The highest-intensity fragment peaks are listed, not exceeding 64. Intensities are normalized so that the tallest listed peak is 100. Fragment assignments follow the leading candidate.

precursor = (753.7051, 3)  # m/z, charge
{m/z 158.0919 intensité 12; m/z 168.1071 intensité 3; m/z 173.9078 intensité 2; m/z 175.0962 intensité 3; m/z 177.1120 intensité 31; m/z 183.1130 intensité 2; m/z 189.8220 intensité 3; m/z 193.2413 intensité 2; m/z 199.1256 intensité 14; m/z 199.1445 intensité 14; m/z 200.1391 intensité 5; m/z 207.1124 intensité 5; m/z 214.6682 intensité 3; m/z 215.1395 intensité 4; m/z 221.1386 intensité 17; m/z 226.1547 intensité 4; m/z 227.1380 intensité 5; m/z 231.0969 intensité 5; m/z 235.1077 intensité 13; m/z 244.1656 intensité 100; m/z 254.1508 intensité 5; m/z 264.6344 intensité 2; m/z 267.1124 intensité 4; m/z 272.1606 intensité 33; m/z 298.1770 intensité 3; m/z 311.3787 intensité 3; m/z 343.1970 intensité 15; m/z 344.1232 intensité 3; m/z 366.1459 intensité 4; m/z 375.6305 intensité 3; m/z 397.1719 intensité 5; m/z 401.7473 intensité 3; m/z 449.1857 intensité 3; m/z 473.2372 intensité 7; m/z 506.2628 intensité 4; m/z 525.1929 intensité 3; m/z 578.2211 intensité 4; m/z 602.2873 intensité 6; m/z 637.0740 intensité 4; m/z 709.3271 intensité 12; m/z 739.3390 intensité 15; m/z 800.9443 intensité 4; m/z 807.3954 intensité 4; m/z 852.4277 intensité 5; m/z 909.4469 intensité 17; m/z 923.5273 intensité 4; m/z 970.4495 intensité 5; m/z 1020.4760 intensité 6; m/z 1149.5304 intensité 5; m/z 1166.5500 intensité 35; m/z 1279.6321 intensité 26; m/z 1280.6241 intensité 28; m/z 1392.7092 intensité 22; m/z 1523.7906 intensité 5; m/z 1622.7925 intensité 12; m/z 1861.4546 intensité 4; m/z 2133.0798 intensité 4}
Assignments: 473.2372 is y3 +YYK, 602.2873 is y4 +E, 739.3390 is y5 +H, 852.4277 is y6 +I, 909.4469 is y7 +G, 1166.5500 is y9 +EQ, 1279.6321 is y10 +I, 1392.7092 is y11 +I, 1622.7925 is y13 +TE, 272.1606 is b2 +[+57.0215]-TL, 343.1970 is b3 +A, 506.2628 is b4 +Y, 1020.4760 is y8-NH3, 1149.5304 is y9-NH3, 254.1508 is b2-H2O, 244.1656 is a2, 207.1124 is internal-AY-CO, 231.0969 is internal-TE, 235.1077 is internal-AY, 267.1124 is internal-HE, 366.1459 is internal-AYM, 1280.6241 is y10 13C
Call: [+57.0215]-TLAYMTEIIEQGIHEYYK
Probability correct: 0.50
Alternatives: [+57.0215]-TLAYMTELIEQGIHEYYK - 0.25

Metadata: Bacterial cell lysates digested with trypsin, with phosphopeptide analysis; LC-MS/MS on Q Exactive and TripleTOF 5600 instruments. The enzyme used for digestion was trypsin.